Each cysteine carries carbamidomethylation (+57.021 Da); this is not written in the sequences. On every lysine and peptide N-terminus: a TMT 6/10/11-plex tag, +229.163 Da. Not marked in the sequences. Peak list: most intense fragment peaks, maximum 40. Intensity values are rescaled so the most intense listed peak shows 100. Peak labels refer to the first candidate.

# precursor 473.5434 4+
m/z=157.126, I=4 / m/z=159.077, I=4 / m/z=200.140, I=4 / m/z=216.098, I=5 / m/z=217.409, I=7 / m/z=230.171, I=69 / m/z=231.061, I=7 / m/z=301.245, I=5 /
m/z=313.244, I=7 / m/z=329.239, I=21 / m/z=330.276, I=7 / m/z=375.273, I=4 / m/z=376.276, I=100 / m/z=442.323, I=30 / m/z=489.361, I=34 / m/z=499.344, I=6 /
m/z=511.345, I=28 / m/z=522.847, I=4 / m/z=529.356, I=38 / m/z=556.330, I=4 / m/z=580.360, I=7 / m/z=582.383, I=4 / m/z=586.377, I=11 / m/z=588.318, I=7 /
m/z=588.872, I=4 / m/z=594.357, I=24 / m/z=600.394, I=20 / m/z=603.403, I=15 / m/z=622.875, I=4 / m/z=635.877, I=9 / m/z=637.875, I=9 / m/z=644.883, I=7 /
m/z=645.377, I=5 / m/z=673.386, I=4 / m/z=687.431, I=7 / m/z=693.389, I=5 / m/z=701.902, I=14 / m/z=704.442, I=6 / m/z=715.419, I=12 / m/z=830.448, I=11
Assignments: 376.276 = y1, 230.171 = intact tag, 529.356 = b3, 489.361 = y2, 442.323 = b2, 511.345 = b3-H2O, 594.357 = b7++, 329.239 = b1, 600.394 = b4, 603.403 = y3, 701.902 = b9++, 715.419 = b5, 586.377 = y3-NH3, 830.448 = b6, 637.875 = y7-NH3++, 635.877 = b8-H2O++, 580.360 = y6-NH3++, 588.318 = int DDK, 231.061 = int DD, 687.431 = y4-NH3, 644.883 = b8++, 301.245 = a1, 216.098 = int TN, 693.389 = b9-NH3++, 159.077 = int SA, 582.383 = b4-H2O, 673.386 = y8-NH3++, 588.872 = y6++, 522.847 = y5-NH3++
Top hit: VLSADDKTNIK
Match confidence: 99%
Share of listed intensity explained: 90% | Bond coverage: 10 of 10 | Residues the ladder does not order: none

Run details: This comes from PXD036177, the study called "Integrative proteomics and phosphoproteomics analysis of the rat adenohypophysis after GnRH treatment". The material is from Rattus norvegicus. Digestion was done with trypsin. Acquisition: HCD on Q Exactive HF.